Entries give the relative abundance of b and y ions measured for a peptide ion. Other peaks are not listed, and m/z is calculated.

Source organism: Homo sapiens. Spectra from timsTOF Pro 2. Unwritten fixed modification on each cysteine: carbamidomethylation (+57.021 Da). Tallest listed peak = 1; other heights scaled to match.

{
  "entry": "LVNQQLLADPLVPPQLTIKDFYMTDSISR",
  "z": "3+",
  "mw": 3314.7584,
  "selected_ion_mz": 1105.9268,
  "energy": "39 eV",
  "msms": [[327.20, 0.885, "b3"], [583.32, 0.641, "b5"], [696.40, 1.000, "b6"], [809.38, 0.359, "y7"], [809.49, 0.987, "b7"], [880.53, 0.346, "b8"], [957.99, 0.974, "y16(2+)"], [972.45, 0.397, "y8"], [995.55, 0.769, "b9"], [1006.51, 0.756, "y17(2+)"], [1161.11, 0.308, "y20(2+)"], [1218.63, 0.577, "y21(2+)"], [1254.15, 0.692, "y22(2+)"], [1304.76, 0.346, "b12"], [1527.81, 0.256, "b27(2+)"]]
}

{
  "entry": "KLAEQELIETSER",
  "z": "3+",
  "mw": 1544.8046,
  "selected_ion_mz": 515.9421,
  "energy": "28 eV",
  "msms": [[313.22, 0.146, "b3"], [350.19, 0.854, "b6(2+)"], [391.19, 0.315, "y3"], [442.27, 0.787, "b4"], [492.24, 0.506, "y4"], [570.32, 0.416, "b5"], [617.30, 0.764, "y10(2+)"], [621.28, 0.686, "y5"], [699.37, 0.629, "b6"], [734.37, 0.438, "y6"], [812.45, 0.337, "b7"], [847.45, 0.461, "y7"], [925.54, 0.259, "b8"], [976.49, 1.000, "y8"]]
}

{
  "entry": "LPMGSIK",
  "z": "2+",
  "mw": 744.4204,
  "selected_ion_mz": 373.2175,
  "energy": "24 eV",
  "msms": [[260.20, 0.047, "y2"], [347.23, 0.111, "y3"], [404.25, 0.259, "y4"], [486.24, 0.087, "b5"], [535.29, 0.481, "y5"], [632.34, 1.000, "y6"]]
}

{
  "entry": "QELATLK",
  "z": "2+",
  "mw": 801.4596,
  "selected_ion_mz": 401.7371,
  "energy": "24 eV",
  "msms": [[258.11, 0.417, "b2"], [260.20, 0.494, "y2"], [361.24, 0.542, "y3"], [371.19, 0.536, "b3"], [432.28, 0.821, "y4"], [442.23, 0.447, "b4"], [545.37, 1.000, "y5"]]
}

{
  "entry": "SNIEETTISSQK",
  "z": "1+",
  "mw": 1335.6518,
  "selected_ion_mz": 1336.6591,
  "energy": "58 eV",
  "msms": [[362.20, 0.851, "y3"], [449.24, 0.276, "y4"], [562.32, 0.356, "y5"], [573.25, 0.839, "b5"], [663.37, 1.000, "y6"], [674.30, 0.598, "b6"], [764.41, 0.460, "y7"], [775.35, 0.919, "b7"], [888.43, 0.529, "b8"], [893.46, 0.563, "y8"], [975.46, 0.724, "b9"], [1022.50, 0.908, "y9"], [1190.55, 0.724, "b11"]]
}

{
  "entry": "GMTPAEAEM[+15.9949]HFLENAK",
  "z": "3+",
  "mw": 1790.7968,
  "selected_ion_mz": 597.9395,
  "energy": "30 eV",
  "msms": [[290.12, 0.411, "b3"], [332.19, 0.098, "y3"], [461.24, 0.335, "y4"], [574.32, 0.277, "y5"], [603.28, 0.366, "y10(2+)"], [667.81, 0.357, "y11(2+)"], [703.32, 0.379, "y12(2+)"], [721.39, 0.241, "y6"], [730.81, 0.339, "b13(2+)"], [751.85, 1.000, "y13(2+)"], [802.37, 0.259, "y14(2+)"], [858.45, 0.232, "y7"], [1005.48, 0.045, "y8"], [1205.56, 0.098, "y10"]]
}